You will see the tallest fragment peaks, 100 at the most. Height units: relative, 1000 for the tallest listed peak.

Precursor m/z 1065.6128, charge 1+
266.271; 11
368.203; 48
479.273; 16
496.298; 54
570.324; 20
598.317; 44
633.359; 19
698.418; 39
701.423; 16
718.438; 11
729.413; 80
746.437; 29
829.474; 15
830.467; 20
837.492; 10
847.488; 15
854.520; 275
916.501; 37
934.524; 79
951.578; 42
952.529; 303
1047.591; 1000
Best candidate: NPRKHITSL, probability 0.99
Formula: C46H80N16O13
Monoisotopic mass: 1064.6091 Da
Precursor error: -3.3 ppm
Explained intensity: 37%
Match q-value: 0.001
Neutral mass: 1064.606 Da
Stretches of unproven order: none
Marked peaks: 368.203 [b3], 479.273 [b4-NH3], 496.298 [b4], 570.324 [y5], 633.359 [b5], 698.418 [y6], 729.413 [b6-NH3], 746.437 [b6], 829.474 [b7-H2O], 830.467 [b7-NH3], 837.492 [y7-NH3], 847.488 [b7], 854.520 [y7], 916.501 [b8-H2O], 934.524 [b8], 951.578 [y8]

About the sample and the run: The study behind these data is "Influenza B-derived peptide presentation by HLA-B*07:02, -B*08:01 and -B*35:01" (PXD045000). In terms of species, the sample is from Homo sapiens. The sample: strain: C1R.B*07:02; material: B-lymphoblastoid cells; genotype: transfected with HLA-B*07:02; treatment: uninfected; extract: HLA class I peptides immunopurified with W6/32 antibody; fraction: pool 1. Digestion protocol: none (no protease). Spectra from Q Exactive.